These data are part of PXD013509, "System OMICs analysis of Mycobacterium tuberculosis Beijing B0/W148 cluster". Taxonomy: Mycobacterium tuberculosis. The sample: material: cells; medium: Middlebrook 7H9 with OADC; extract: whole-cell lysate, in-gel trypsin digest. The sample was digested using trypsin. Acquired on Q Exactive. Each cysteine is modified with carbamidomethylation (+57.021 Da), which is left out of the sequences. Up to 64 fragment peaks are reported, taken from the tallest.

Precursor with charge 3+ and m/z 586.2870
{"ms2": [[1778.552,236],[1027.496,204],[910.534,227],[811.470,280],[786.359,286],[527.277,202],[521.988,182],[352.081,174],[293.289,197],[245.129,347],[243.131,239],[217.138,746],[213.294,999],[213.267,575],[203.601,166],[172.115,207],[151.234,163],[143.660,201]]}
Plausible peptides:
#1 MLEVEQAGIQMAGHSR	90%
Mods: none
Formula: C72H121N23O24S2
Theoretical neutral mass: 1755.8396 Da
Error: -0.3 ppm
Cleavages seen: 4 of 15
Protein match: PspA protein (pspA, P9WHP5)
Assignments: 217.14 a2, 245.13 b2, 527.28 y5, 786.36 y7, 1027.50 y10